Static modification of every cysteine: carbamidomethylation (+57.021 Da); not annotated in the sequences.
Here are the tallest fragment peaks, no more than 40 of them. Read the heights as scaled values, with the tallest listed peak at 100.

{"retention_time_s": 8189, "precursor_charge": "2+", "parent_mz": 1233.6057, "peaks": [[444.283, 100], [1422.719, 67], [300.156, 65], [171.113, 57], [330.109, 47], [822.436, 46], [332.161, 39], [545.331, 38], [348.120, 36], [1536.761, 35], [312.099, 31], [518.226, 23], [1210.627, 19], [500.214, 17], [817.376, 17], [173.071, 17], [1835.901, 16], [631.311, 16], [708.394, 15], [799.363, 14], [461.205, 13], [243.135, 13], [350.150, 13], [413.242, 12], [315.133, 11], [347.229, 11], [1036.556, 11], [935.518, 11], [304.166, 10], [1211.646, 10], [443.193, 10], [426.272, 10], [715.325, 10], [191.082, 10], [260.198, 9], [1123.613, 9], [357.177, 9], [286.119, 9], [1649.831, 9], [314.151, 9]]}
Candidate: GLEW[+31.9898]IGEINPDSSTINYTPSLK [0.90]
Elemental formula: C109H168N26O39
Calculated monoisotopic mass: 2465.1962 Da
Precursor mass error: +0.3 ppm
Intensity explained: 87%
Bond coverage: 17 of 21
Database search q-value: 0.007
Marked peaks: 171.113 [b2]; 243.135 [LE internal]; 260.198 [y2]; 300.156 [b3]; 304.166 [W[+31.9898]I-CO internal]; 330.109 [EW[+31.9898]-H2O internal]; 332.161 [W[+31.9898]I internal]; 347.229 [y3]; 348.120 [EW[+31.9898] internal]; 357.177 [EIN internal]; 413.242 [IGEI internal]; 426.272 [y4-H2O]; 443.193 [LEW[+31.9898]-H2O internal]; 444.283 [y4]; 461.205 [LEW[+31.9898] internal]; 500.214 [b4-H2O]; 518.226 [b4]; 545.331 [y5]; 631.311 [b5]; 708.394 [y6]; 799.363 [b7-H2O]; 817.376 [b7]; 822.436 [y7]; 935.518 [y8]; 1036.556 [y9]; 1123.613 [y10]; 1210.627 [y11]; 1422.719 [y13]; 1536.761 [y14]; 1649.831 [y15]; 1835.901 [y17]

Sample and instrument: The peptides result from digestion with trypsin. Precursors were fragmented using HCD; instrument: Q Exactive HF.